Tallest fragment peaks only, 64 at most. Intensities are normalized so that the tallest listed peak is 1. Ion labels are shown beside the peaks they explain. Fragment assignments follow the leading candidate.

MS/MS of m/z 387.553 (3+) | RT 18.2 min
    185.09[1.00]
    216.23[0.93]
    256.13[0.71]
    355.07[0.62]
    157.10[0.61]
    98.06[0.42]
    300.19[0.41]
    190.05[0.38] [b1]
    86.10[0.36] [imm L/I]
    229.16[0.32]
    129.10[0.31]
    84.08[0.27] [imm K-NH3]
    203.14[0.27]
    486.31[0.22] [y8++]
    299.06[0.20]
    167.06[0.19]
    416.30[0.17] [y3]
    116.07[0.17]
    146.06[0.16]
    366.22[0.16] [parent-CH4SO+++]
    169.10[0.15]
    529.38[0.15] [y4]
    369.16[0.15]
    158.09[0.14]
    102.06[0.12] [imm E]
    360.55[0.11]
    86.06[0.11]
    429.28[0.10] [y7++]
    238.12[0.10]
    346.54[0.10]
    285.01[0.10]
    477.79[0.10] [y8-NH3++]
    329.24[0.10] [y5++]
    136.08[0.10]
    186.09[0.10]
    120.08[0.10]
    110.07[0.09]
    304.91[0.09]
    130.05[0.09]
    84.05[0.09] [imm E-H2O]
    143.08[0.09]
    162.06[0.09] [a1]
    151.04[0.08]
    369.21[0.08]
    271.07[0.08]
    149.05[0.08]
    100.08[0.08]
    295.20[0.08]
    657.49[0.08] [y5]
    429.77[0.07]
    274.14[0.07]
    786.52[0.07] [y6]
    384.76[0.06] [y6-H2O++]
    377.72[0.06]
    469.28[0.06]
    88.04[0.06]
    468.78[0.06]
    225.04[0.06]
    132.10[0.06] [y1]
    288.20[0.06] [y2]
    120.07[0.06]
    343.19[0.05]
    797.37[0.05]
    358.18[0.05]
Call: (ac)-M(ox)NAEKLKRL
Estimated confidence: 99%
Close rivals: none
Elemental formula: C49H89N15O15S
Share of listed intensity explained: 22%
Cleavages seen: 8 of 8
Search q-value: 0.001
Species: Hermetia illucens
Order taken from the database: none

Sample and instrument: Source species: Hermetia illucens. Recorded for this sample: material: whole larvae; time: fifth-instar larvae, 24 h after challenge; treatment: untreated control; extract: 8 M urea lysate, ultrafiltration filtrate (peptides). Take into account that no protease digestion was applied to these peptides. MS instrument: Q Exactive HF-X | fragmentation: HCD.